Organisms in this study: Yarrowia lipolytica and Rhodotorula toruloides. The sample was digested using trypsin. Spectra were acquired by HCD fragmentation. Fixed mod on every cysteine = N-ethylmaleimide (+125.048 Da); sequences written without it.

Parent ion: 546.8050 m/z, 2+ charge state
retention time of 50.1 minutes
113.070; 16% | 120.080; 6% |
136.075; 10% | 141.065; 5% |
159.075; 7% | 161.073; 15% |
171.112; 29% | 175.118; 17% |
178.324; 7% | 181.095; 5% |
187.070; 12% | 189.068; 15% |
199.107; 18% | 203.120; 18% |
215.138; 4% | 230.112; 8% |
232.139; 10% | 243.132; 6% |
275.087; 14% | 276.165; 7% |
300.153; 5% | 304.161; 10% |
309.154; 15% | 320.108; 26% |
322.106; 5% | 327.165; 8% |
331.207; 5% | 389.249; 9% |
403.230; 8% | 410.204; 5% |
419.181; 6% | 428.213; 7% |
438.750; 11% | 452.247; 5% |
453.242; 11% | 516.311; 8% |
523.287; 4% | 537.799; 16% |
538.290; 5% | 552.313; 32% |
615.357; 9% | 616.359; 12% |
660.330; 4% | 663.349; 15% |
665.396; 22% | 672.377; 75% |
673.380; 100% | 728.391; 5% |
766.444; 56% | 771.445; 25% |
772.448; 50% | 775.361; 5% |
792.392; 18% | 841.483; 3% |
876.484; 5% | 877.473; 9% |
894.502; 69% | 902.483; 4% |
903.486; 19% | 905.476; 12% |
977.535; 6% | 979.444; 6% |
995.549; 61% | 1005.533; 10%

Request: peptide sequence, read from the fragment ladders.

The precursor sits at m/z 546.8050 with charge 2+, so the neutral mass is 1091.595 Da.

The y ladder begins at 19.018 (water plus a proton) and is read from the C-terminus:
y1 175.118: +156.100 = R
y2 276.165: +101.047 = T
y3 389.249: +113.084 = L/I
y4 552.313: +163.064 = Y
y5 665.396: +113.083 = L/I
y6 766.444: +101.048 = T
y7 894.502: +128.058 = Q
y8 995.549: +101.047 = T
Step from the final y ion to the whole peptide (MH+): 97.05 = P

b series, read from the N-terminus, starting from a proton (1.007):
b2 199.107: +198.100 = perhaps P + T (order unknown)
b3 327.165: +128.058 = Q
b4 428.213: +101.048 = T

The matching sequence is PTQTLYITR, which has a calculated mass of 1091.598 Da. Caveat: nothing in these steps tells L from I.

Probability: 0.99
Ions assigned:
  136.075 imm(Y)
  171.112 a2
  175.118 y1
  181.095 b2-H2O
  199.107 b2
  215.138 int(TL)
  230.112 int(TQ)
  276.165 y2
  309.154 b3-H2O
  327.165 b3
  389.249 y3
  410.204 b4-H2O
  428.213 b4
  438.750 y7-H2O 2+
  523.287 b5-H2O
  537.799 precursor-H2O 2+
  538.290 precursor-NH3 2+
  552.313 y4
  665.396 y5
  766.444 y6
  876.484 y7-H2O
  877.473 y7-NH3
  894.502 y7
  977.535 y8-H2O
  995.549 y8